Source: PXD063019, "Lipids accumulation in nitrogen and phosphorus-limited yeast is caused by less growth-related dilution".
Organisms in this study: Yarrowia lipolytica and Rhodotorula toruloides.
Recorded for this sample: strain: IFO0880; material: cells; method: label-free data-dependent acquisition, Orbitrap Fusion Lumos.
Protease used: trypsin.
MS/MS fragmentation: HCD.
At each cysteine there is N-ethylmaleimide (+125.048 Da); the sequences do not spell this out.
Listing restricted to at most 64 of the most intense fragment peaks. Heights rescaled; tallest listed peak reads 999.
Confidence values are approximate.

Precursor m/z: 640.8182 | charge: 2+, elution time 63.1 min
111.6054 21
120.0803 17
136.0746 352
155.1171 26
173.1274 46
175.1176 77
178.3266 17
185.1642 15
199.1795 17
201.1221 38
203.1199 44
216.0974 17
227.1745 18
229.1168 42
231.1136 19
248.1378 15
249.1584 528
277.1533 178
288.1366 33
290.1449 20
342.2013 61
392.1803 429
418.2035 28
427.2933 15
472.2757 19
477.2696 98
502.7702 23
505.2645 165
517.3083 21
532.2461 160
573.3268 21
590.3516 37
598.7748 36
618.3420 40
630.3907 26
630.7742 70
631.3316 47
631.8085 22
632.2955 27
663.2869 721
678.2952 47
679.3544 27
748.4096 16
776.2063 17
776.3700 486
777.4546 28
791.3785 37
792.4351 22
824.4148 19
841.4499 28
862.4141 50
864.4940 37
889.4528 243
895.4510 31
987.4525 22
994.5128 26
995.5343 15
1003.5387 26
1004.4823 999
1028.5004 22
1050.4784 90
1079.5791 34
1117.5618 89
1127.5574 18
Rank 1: YLDLIMNQDR
Probability correct: 99%
Other candidates: none
Modifications: none
Molecular formula: C55H89N15O18S
Precursor error: -1.0 ppm
Backbone bonds with an ion: 9 of 9
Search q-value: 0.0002
Observed mass: 1279.622 Da
Stretches of unproven order: none
Annotated peaks: immonium Y 136.0746, y1 175.1176, int(LI-CO) 199.1795, int(LD-CO) 201.1221, int(LI) 227.1745, int(LD) 229.1168, a2 249.1584, b2 277.1533, y2 290.1449, int(LDL) 342.2013, b3 392.1803, y3 418.2035, a4 477.2696, b4 505.2645, y4 532.2461, a5 590.3516, b5 618.3420, precursor-H2O(2+) 631.8085, y5 663.2869, y6 776.3700, y7 889.4528, y8-NH3 987.4525, y8 1004.4823, y9 1117.5618